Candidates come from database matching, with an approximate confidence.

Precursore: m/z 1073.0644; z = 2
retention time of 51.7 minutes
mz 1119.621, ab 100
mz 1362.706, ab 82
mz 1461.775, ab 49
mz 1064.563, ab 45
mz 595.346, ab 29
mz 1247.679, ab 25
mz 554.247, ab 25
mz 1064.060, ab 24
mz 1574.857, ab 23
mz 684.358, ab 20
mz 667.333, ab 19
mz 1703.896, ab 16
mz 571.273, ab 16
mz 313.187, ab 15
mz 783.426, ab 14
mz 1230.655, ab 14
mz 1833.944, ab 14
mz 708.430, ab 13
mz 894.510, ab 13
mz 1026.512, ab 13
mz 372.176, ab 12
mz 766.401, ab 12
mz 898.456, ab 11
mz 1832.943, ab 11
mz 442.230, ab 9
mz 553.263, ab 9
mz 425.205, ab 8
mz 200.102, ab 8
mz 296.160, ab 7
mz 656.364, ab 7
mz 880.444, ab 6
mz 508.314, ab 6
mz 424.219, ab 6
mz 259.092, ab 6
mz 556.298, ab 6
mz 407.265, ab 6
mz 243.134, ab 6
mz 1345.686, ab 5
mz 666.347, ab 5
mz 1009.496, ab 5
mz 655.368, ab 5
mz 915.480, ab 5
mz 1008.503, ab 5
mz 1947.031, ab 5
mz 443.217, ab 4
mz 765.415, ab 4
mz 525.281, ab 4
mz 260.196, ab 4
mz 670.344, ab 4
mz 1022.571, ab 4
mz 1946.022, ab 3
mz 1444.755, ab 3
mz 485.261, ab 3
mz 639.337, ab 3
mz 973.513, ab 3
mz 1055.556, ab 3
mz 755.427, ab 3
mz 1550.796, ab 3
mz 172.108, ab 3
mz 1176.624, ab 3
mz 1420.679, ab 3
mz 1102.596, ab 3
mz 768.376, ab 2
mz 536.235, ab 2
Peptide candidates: {"QALEELVDQPQWISTFLK": "99%"}
Share of listed intensity explained: 95%
Cleavages seen: 15 of 17
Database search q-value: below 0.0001
Protein: Oligopeptide-binding protein AppA (appA1, A0A0D8FR19)
Protein positions: 359-376
Order not fixed by the main ion series: Q1-A2, L17-K18
Fragment annotation: 260.20 y2 +LK | 407.27 y3 +F | 508.31 y4 +T | 595.35 y5 +S | 708.43 y6 +I | 894.51 y7 +W | 1022.57 y8 +Q | 1119.62 y9 +P | 1247.68 y10 +Q | 1362.71 y11 +D | 1461.78 y12 +V | 1574.86 y13 +L | 1703.90 y14 +E | 1832.94 y15 +E | 1946.02 y16 +L | 973.51 y16^2+ | 200.10 b2 +QA | 313.19 b3 +L | 442.23 b4 +E | 571.27 b5 +E | 684.36 b6 +L | 783.43 b7 +V | 898.46 b8 +D | 1026.51 b9 +Q | 1550.80 b13 | 1102.60 y9-NH3 | 1230.66 y10-NH3 | 1345.69 y11-NH3 | 1444.76 y12-NH3 | 296.16 b3-NH3 | 424.22 b4-H2O | 425.21 b4-NH3 | 553.26 b5-H2O | 554.25 b5-NH3 | 666.35 b6-H2O | 667.33 b6-NH3 | 765.42 b7-H2O | 766.40 b7-NH3 | 880.44 b8-H2O | 1008.50 b9-H2O | 1420.68 b12-NH3 | 172.11 a2 | 656.36 a6 | 755.43 a7 | 1064.06 prec-H2O^2+ | 243.13 LE internal | 259.09 EE internal | 372.18 LEE internal | 443.22 ALEE internal | 485.26 LEEL internal | 525.28 PQWI internal | 1064.56 prec-H2O^2+ M+1 | 1833.94 y15 M+1 | 1947.03 y16 M+1

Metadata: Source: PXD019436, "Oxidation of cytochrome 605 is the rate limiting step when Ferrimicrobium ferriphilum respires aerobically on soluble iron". Origin (species): Ferrimicrobium acidiphilum DSM 19497. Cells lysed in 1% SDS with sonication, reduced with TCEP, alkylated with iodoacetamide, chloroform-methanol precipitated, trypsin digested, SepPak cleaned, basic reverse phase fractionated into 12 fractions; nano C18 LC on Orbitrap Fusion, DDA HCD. The sample: strain: DSM 19497; material: cells. The proteins had been digested by trypsin. The measurements used Orbitrap Fusion as the mass spectrometer and HCD for fragmentation.